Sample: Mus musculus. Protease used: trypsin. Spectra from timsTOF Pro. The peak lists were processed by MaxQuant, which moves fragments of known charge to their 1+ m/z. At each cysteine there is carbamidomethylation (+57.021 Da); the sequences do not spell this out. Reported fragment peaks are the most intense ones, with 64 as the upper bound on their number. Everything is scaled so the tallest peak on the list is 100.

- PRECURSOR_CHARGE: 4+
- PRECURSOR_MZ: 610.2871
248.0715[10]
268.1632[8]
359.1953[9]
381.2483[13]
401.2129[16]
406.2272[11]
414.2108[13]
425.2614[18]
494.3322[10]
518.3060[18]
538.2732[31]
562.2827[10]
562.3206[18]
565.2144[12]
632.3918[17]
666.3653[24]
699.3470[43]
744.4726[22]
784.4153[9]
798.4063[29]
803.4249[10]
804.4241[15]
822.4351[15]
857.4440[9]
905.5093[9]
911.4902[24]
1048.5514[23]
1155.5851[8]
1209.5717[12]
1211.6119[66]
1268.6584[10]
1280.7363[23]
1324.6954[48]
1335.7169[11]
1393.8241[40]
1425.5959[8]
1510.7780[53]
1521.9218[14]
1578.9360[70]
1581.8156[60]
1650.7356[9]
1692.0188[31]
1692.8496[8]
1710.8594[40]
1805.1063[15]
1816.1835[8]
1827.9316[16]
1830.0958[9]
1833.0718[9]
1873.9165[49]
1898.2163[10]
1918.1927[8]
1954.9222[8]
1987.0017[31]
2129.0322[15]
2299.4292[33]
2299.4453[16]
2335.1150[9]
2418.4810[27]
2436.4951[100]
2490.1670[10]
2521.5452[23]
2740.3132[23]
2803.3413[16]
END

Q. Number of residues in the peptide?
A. 20 residues long.

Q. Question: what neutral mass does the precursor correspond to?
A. Applying (m/z − 1.00728) × 4 yields 2437.119 Da.

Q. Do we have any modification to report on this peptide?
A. Yes, specifically oxidation on M2.

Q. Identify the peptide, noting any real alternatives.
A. GM(ox)SCLYEAWLYHLVHGEQTK
Conf.: 99%

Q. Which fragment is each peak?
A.
* 562.2827 = y5
* 699.3470 = y6
* 798.4063 = y7
* 911.4902 = y8
* 1048.5514 = y9
* 1211.6119 = y10
* 1324.6954 = y11
* 1510.7780 = y12
* 1581.8156 = y13
* 1710.8594 = y14
* 1873.9165 = y15
* 1987.0017 = y16
* 565.2144 = b5
* 359.1953 = y3-NH3
* 1692.8496 = y14-H2O
* 2129.0322 = y17-H2O
* 414.2108 = internal LYH

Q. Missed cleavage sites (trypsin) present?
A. Missed cleavages: none.

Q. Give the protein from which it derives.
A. Testis-expressed protein 19.1 (Tex19.1, Q99MV2), residues 13 to 32.

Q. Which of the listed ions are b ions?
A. b5.

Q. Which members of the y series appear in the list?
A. y5, y6, y7, y8, y9, y10, y11, y12, y13, y14, y15 and y16.